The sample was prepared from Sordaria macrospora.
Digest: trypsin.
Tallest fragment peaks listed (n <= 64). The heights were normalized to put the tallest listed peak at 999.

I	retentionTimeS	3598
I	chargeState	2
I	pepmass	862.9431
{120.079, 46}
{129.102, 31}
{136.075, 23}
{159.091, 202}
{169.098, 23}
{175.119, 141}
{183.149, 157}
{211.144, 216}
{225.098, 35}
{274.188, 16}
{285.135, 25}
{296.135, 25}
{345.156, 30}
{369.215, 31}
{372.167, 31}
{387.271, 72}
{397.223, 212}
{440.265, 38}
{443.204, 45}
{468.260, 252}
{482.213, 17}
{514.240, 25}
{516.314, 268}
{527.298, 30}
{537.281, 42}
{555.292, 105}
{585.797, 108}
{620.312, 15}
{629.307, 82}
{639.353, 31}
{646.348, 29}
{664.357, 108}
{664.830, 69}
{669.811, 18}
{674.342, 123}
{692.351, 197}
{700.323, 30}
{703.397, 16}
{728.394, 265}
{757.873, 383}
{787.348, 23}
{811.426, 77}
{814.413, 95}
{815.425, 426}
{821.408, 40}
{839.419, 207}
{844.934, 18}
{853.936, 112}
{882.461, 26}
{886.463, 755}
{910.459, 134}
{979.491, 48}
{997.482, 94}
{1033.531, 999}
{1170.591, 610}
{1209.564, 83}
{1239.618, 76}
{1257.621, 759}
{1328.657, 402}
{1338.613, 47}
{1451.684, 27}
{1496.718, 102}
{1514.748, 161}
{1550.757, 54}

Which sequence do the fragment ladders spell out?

At charge 2+, a precursor m/z of 862.9431 gives a neutral mass of 1723.872 Da.

Here is the y series, read from the C-terminus and starting from water plus a proton (19.018):
y1 175.119: +156.101 = R
y2 274.188: +99.069 = V
y3 387.271: +113.083 = L/I
y4 516.314: +129.043 = E
y6 728.394: +212.080 = a gap that may be D + P (this step gives no order)
y7 815.425: +87.031 = S
y8 886.463: +71.038 = A
y9 1033.531: +147.068 = F
y10 1170.591: +137.060 = H
y11 1257.621: +87.030 = S
y12 1328.657: +71.036 = A
y13 1514.748: +186.091 = W
From the final y ion to the whole peptide (MH+): 210.13 = a gap that may be L/I + P (this step gives no order)

The b ladder begins at 1.007 (a proton) and is read from the N-terminus:
b2 211.144: +210.137 = a gap that may be L/I + P (this step gives no order)
b3 397.223: +186.079 = W
b4 468.260: +71.037 = A
b5 555.292: +87.032 = S
b6 692.351: +137.059 = H
b7 839.419: +147.068 = F
b8 910.459: +71.040 = A
b9 997.482: +87.023 = S
b11 1209.564: +212.082 = a gap that may be D + P (this step gives no order)
b12 1338.613: +129.049 = E
b13 1451.684: +113.071 = L/I
b14 1550.757: +99.073 = V
Gap between the last b ion and the whole peptide (MH+, less water): 156.11 = R

What the steps support is [210.137]WASHFAS[212.082]ELVR; they leave the rest open. Mass does not tell L from I, so L stands for either.

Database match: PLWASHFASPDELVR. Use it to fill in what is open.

Gap 210.137 -> PL (210.137)
Gap 212.082 -> PD (212.080)
The peptide's calculated mass is 1723.868 Da.

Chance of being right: 99%
Assigned peaks:
- 1033.531: y9
- 1257.621: y11
- 886.463: y8
- 1170.591: y10
- 815.425: y7
- 1328.657: y12
- 757.873: y13++
- 516.314: y4
- 728.394: y6
- 468.260: b4
- 211.144: b2
- 397.223: b3
- 839.419: b7
- 159.091: imm(W)
- 692.351: b6
- 1514.748: y13
- 183.149: a2
- 175.119: y1
- 910.459: b8
- 674.342: b6-H2O
- 853.936: precursor-H2O++
- 664.357: a6
- 585.797: y10++
- 555.292: b5
- 1496.718: y13-H2O
- 814.413: y14++
- 997.482: b9
- 1209.564: b11
- 811.426: a7
- 1239.618: y11-H2O
- 387.271: y3
- 664.830: y12++
- 1550.757: b14
- 1338.613: b12
- 120.079: imm(F)
- 443.204: internal ASHF
- 537.281: b5-H2O
- 821.408: b7-H2O
- 440.265: a4
- 225.098: internal SH
- 372.167: internal SHF
- 527.298: a5
- 345.156: internal WAS
- 1451.684: b13
- 882.461: a8
- 285.135: internal HF
- 296.135: internal ASH
- 669.811: b12++
- 482.213: internal WASH
- 274.188: y2
- 620.312: y11-H2O++